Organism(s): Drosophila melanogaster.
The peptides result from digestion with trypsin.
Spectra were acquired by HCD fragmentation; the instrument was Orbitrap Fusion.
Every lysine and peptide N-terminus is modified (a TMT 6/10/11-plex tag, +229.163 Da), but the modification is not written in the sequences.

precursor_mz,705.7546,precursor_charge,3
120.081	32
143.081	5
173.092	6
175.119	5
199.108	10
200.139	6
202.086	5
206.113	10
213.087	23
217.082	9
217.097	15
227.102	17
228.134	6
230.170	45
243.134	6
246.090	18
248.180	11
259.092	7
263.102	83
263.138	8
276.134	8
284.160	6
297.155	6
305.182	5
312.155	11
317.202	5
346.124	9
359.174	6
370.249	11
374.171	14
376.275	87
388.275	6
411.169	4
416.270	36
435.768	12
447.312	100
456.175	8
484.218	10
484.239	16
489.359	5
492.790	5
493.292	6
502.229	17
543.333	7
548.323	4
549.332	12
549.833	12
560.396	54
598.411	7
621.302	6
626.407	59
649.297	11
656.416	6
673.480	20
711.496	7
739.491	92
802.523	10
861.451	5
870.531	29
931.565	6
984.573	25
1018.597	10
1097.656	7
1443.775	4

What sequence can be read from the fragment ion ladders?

Precursor (3+) at m/z 705.7546: neutral mass 2114.242 Da.

y series, C-terminal residue first, counted from water plus a proton (19.018):
y1 376.275: +357.257 = K(+229.16)
y2 447.312: +71.037 = A
y3 560.396: +113.084 = L/I
y4 673.480: +113.084 = L/I
y5 802.523: +129.043 = E
y6 931.565: +129.042 = E
y7 1018.597: +87.032 = S
From the final y ion to the whole peptide (MH+): 1096.65 = an unresolved gap

b ladder, read from the N-terminal end, beginning with a proton (1.007):
b1 317.202: +316.195 = S with the terminal +229.16
b2 416.270: +99.068 = V
b4 626.407: +210.137 = a gap that may be L/I + P (this step gives no order)
b5 739.491: +113.084 = L/I
b6 870.531: +131.040 = M
b7 984.573: +114.042 = N
b8 1097.656: +113.083 = L/I

Result: SV<210.137>LMNLSEELLAK, incomplete where a mass is shown. Leu and Ile weigh the same, so both are written L.

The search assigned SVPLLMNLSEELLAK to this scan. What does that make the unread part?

210.137: PL, 210.137 by calculation
Peptide mass: 2114.243 Da (calculated).

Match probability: 0.99
What each peak is:
447.312 → y2
739.491 → b5
376.275 → y1
626.407 → b4
560.396 → y3
230.170 → whole tag
416.270 → b2
870.531 → b6
984.573 → b7
673.480 → y4
246.090 → int(MN)
802.523 → y5
1018.597 → y7
346.124 → int(SEE)
217.082 → int(SE)
1097.656 → b8
711.496 → a5
598.411 → a4
259.092 → int(EE)
359.174 → int(LMN)
388.275 → a2
243.134 → int(EL)
931.565 → y6
200.139 → int(NL-28)
228.134 → int(NL)
317.202 → b1